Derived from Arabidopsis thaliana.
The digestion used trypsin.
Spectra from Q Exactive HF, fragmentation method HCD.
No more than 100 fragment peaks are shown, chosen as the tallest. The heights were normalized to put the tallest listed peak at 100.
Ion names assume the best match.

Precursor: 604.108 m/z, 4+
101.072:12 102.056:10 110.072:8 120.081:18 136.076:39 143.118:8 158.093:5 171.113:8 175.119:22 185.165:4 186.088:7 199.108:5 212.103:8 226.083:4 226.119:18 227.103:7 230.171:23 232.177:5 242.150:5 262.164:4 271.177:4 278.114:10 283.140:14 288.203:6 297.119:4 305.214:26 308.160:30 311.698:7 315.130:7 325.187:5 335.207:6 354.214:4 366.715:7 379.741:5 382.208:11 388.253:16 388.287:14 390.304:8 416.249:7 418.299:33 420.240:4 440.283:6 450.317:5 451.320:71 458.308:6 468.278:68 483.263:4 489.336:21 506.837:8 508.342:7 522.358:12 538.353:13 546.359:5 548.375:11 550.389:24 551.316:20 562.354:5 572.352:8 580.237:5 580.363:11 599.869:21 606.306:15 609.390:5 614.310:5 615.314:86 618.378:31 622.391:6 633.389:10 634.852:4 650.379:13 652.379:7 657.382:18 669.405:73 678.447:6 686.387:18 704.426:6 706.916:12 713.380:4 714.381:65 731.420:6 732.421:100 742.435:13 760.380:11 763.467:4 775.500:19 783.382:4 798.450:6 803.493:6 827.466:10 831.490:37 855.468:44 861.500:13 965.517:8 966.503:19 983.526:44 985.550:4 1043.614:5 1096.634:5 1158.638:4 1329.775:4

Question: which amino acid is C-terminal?
Lysine, written K.

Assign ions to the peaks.
451.320: y1 +K[TMTpro], 580.363: y2 +E, 506.837: y3^2+ +K[TMTpro], 599.869: y5^2+ +GE, 657.382: y6^2+ +D, 706.916: y7^2+ +V, 742.435: y8^2+ +A, 418.299: b1 +[TMTpro]-I, 489.336: b2 +A, 618.378: b3 +E, 732.421: b4 +N, 831.490: b5 +V, 562.354: y2-H2O, 390.304: a1, 704.426: a4, 803.493: a5, 297.119: int. AEN-H2O, 315.130: int. AEN, 102.056: imm(E), 305.214: intact tag

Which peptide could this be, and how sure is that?
[TMTpro]-IAENVVAVDGEK[TMTpro]EK[TMTpro]
ID confidence: 0.99
Not ruled out: none